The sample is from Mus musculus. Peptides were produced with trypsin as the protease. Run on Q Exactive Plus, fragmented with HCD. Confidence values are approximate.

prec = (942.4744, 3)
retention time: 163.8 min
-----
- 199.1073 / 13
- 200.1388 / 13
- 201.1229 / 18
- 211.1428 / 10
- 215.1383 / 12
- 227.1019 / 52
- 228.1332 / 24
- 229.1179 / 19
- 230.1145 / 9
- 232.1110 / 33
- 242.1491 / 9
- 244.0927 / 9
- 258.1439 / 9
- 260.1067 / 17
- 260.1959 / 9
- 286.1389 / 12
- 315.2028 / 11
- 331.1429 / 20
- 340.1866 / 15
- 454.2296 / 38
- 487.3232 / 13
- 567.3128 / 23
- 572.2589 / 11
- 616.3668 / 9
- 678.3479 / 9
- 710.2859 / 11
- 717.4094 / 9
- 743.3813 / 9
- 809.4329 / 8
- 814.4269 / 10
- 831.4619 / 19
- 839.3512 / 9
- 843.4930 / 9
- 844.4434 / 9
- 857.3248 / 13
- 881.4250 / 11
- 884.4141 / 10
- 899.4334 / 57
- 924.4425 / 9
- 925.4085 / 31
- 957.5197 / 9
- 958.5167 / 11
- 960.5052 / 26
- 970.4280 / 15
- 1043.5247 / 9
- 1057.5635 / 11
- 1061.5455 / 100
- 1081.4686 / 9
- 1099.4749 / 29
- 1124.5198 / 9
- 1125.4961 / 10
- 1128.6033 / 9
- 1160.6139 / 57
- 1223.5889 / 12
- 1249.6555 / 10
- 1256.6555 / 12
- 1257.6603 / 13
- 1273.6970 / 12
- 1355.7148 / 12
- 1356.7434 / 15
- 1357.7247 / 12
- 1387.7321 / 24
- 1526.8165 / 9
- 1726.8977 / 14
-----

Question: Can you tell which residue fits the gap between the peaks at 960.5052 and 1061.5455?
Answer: The difference is 101.0403, which corresponds to threonine (T), residue mass 101.0477.

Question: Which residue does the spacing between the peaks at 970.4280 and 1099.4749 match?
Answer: Gap of 129.0469 observed, consistent with residue mass 129.0426 for glutamate (E).

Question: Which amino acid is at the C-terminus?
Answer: That is lysine (K).

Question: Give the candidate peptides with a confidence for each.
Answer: C[+57.0215]VASEYFLEPEINLVTENTENILK
Probability: 0.90

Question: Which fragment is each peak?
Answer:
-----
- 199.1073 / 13 [int. EP-CO]
- 200.1388 / 13 [int. IN-CO]
- 201.1229 / 18 [int. VT]
- 211.1428 / 10 [unassigned]
- 215.1383 / 12 [unassigned]
- 227.1019 / 52 [int. EP]
- 228.1332 / 24 [int. IN]
- 229.1179 / 19 [unassigned]
- 230.1145 / 9 [unassigned]
- 232.1110 / 33 [a2]
- 242.1491 / 9 [unassigned]
- 244.0927 / 9 [int. EN]
- 258.1439 / 9 [int. VAS]
- 260.1067 / 17 [b2]
- 260.1959 / 9 [y2]
- 286.1389 / 12 [unassigned]
- 315.2028 / 11 [unassigned]
- 331.1429 / 20 [b3]
- 340.1866 / 15 [int. LEP]
- 454.2296 / 38 [int. PEIN]
- 487.3232 / 13 [y4]
- 567.3128 / 23 [int. PEINL]
- 572.2589 / 11 [unassigned]
- 616.3668 / 9 [y5]
- 678.3479 / 9 [unassigned]
- 710.2859 / 11 [b6]
- 717.4094 / 9 [y6]
- 743.3813 / 9 [unassigned]
- 809.4329 / 8 [unassigned]
- 814.4269 / 10 [y7-NH3]
- 831.4619 / 19 [y7]
- 839.3512 / 9 [b7-H2O]
- 843.4930 / 9 [unassigned]
- 844.4434 / 9 [unassigned]
- 857.3248 / 13 [unassigned]
- 881.4250 / 11 [unassigned]
- 884.4141 / 10 [unassigned]
- 899.4334 / 57 [unassigned]
- 924.4425 / 9 [unassigned]
- 925.4085 / 31 [unassigned]
- 957.5197 / 9 [unassigned]
- 958.5167 / 11 [unassigned]
- 960.5052 / 26 [y8]
- 970.4280 / 15 [b8]
- 1043.5247 / 9 [y9-H2O]
- 1057.5635 / 11 [unassigned]
- 1061.5455 / 100 [y9]
- 1081.4686 / 9 [b9-H2O]
- 1099.4749 / 29 [b9]
- 1124.5198 / 9 [unassigned]
- 1125.4961 / 10 [unassigned]
- 1128.6033 / 9 [unassigned]
- 1160.6139 / 57 [y10]
- 1223.5889 / 12 [unassigned]
- 1249.6555 / 10 [unassigned]
- 1256.6555 / 12 [y11-NH3]
- 1257.6603 / 13 [y11-NH3 iso1]
- 1273.6970 / 12 [y11]
- 1355.7148 / 12 [unassigned]
- 1356.7434 / 15 [unassigned]
- 1357.7247 / 12 [unassigned]
- 1387.7321 / 24 [y12]
- 1526.8165 / 9 [unassigned]
- 1726.8977 / 14 [y15]
-----

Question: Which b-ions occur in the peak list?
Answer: b2, b3, b6, b8 and b9.